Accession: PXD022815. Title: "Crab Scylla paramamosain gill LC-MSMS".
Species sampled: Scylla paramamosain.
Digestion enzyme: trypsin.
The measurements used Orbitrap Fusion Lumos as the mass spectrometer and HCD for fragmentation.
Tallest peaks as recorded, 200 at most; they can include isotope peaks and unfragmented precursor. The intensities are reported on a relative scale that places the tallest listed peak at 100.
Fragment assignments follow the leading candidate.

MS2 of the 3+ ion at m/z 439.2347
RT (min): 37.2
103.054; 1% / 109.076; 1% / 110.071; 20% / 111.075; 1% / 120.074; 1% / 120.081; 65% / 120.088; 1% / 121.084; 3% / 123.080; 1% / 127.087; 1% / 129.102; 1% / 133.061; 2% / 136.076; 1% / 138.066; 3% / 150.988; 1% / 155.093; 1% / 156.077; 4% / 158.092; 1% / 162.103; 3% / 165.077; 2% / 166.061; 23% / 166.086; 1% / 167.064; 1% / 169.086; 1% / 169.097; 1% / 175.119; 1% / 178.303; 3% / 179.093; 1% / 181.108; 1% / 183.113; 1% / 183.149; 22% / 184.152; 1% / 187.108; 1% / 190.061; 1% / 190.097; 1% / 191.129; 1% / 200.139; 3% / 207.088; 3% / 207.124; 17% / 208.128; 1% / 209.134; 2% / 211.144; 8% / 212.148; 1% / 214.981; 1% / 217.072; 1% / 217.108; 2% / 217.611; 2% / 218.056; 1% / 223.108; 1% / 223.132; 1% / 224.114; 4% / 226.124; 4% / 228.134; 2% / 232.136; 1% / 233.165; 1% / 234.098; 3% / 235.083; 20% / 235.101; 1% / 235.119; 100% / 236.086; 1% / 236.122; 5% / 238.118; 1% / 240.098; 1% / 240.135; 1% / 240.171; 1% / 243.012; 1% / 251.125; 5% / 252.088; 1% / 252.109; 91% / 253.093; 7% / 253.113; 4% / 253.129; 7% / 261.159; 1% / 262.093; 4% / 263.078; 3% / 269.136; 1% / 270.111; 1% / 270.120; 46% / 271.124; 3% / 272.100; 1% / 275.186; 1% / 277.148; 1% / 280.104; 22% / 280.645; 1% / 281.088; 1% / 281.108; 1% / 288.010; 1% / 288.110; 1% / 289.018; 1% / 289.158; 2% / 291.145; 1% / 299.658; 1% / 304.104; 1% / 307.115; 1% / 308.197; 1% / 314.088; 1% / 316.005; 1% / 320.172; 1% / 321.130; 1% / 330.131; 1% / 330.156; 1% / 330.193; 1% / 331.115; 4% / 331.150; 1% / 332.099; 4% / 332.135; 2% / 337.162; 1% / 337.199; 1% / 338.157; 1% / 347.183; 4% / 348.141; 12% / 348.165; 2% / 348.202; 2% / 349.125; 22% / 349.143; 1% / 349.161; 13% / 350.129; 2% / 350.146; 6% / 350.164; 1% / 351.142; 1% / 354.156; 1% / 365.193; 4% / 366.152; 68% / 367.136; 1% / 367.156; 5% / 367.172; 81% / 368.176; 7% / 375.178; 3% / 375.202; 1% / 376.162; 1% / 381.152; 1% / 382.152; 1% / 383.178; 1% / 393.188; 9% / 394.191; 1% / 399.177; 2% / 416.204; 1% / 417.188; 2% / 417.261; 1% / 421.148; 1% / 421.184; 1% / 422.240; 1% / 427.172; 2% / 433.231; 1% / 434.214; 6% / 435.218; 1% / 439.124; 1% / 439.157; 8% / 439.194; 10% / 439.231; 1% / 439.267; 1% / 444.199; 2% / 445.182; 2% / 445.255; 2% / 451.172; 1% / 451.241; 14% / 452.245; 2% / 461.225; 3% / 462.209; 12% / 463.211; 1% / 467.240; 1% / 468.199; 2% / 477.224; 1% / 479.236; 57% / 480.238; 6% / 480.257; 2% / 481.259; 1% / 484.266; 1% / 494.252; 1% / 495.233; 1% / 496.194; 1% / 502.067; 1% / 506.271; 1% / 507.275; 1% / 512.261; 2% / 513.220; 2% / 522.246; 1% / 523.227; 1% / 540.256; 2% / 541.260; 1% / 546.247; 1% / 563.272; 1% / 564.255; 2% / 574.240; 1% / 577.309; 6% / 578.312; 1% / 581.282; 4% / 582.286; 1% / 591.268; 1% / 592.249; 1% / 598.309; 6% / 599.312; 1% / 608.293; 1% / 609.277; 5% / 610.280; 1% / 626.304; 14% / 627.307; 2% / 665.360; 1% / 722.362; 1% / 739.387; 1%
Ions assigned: 235.119 [internal PH] | 252.109 [b2] | 367.172 [y3] | 366.152 [b3] | 120.081 [immonium F] | 479.236 [b4] | 270.120 [y2] | 183.149 [internal IP-CO] | 349.125 [b3-NH3] | 110.071 [immonium H] | 235.083 [b2-NH3] | 207.124 [internal PH-CO] | 626.304 [b5] | 451.241 [a4] | 349.161 [y3-H2O] | 348.141 [b3-H2O] | 462.209 [b4-NH3] | 211.144 [internal IP] | 368.176 [y3 13C] | 253.093 [y2-NH3] | 598.309 [a5] | 350.146 [y3-NH3] | 577.309 [y5] | 480.238 [b4 13C] | 367.156 [b3 13C] | 609.277 [b5-NH3] | 236.122 [internal PH 13C] | 253.113 [b2 13C] | 365.193 [internal HNI] | 224.114 [a2] | 234.098 [b2-H2O] | 121.084 [immonium F 13C] | 200.139 [internal NI-CO] | 461.225 [b4-H2O] | 271.124 [y2 13C] | 289.158 [y5++] | 627.307 [b5 13C] | 445.255 [internal PIPH] | 228.134 [internal NI] | 133.061 [y1] | 480.257 [y4] | 350.129 [b3-NH3 13C] | 348.202 [internal IPH] | 512.261 [internal HNIF] | 452.245 [a4 13C] | 463.211 [b4-NH3 13C] | 375.202 [internal NIF] | 599.312 [a5 13C] | 184.152 [internal IP-CO 13C] | 739.387 [b6] | 233.165 [internal IF-CO] | 350.164 [y3-H2O 13C] | 338.157 [a3] | 308.197 [internal PIP] | 610.280 [b5-NH3 13C] | 236.086 [b2-NH3 13C] | 578.312 [y5 13C] | 280.645 [y5-NH3++] | 235.101 [b2-H2O 13C] | 208.128 [internal PH-CO 13C] | 212.148 [internal IP 13C] | 111.075 [immonium H 13C] | 433.231 [precursor-H2O+++] | 261.159 [internal IF] | 722.362 [b6-NH3] | 608.293 [b5-H2O] | 481.259 [y4 13C]
Best hit: NHNIFIPIPHN (prob. 99%)
Elemental formula: C61H90N18O15 | Calculated mass: 1314.6833 Da | Precursor mass error: -0.8 ppm | Matched intensity: 77% | Precursor neutral mass: 1314.682 Da | Termini: one end was not made by the enzyme